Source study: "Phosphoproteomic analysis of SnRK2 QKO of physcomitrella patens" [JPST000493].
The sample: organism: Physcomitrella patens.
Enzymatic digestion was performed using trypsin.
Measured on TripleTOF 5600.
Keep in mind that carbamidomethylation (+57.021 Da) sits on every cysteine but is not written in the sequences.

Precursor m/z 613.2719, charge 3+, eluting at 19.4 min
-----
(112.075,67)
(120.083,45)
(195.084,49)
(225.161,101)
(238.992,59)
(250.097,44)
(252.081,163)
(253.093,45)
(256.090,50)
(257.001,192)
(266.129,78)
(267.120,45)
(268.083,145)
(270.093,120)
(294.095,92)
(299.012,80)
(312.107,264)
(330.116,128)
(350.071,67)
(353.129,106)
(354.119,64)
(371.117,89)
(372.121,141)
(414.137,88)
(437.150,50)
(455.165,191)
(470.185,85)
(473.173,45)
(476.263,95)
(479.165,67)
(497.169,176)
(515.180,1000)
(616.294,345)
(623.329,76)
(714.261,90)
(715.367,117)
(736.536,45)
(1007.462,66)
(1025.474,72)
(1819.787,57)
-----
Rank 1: GHAPLFEDGTVGS(ph)EDVK
Estimated confidence: 90%
Modified residues: phosphorylation on S13; Elemental formula: C76H117N20O31P; Calculated mass: 1836.7931 Da; Precursor mass error: +0.4 ppm; Share of listed intensity explained: 20%; Bond coverage: 5 of 16; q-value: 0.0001
Peak labels: 120.083: imm F, 266.129: b3, 476.263: b5, 616.294: y6-H3PO4, 623.329: b6, 714.261: y6, 715.367: y7-H3PO4, 1007.462: b10-H2O, 1025.474: b10